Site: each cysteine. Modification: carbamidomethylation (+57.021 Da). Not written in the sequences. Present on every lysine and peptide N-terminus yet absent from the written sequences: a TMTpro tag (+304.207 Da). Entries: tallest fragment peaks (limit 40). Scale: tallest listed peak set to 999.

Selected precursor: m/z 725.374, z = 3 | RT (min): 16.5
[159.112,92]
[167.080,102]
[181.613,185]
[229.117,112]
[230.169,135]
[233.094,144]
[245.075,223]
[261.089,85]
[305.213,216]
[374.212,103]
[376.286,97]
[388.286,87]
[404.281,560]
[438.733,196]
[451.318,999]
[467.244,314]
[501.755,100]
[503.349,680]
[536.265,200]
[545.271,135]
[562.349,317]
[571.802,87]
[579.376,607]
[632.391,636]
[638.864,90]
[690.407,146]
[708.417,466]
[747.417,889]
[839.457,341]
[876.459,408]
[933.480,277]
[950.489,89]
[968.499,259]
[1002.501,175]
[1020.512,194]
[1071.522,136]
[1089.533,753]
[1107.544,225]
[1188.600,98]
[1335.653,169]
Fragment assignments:
* 451.318 = y1
* 747.417 = b4
* 1089.533 = b8-H2O
* 503.349 = b2
* 632.391 = b3
* 579.376 = y2
* 404.281 = b1
* 708.417 = y3
* 876.459 = b5
* 839.457 = y4
* 562.349 = y2-NH3
* 933.480 = b6
* 968.499 = y5
* 1107.544 = b8
* 245.075 = int. ED
* 305.213 = cleaved tag
* 1020.512 = b7
* 1002.501 = b7-H2O
* 1335.653 = b10
* 690.407 = y3-H2O
* 233.094 = int. EM-CO
* 229.117 = int. VE
* 1188.600 = b9-H2O
* 376.286 = a1
* 950.489 = y5-H2O
* 261.089 = int. EM
Shortlist:
1. VVEDEGSSVEMEQK (0.99)
Mods: only the fixed ones; Chemical formula: C79[13C]14H154N18[15N]4O34S; Calculated mass: 2173.1070 Da; Share of listed intensity explained: 82%; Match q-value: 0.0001; Source protein: Coiled-coil domain-containing protein 82 (CCDC82, Q8N4S0); Location: 213-226; Protein's organism: Homo sapiens; Stretches of unproven order: none

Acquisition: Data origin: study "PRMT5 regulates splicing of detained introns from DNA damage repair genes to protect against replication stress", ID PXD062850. In terms of species, the sample is from Homo sapiens. Recorded for this sample: material: Merkel cell carcinoma cells. Digest: trypsin. The peptide ions were fragmented by HCD; the mass spectrometer was Orbitrap Eclipse.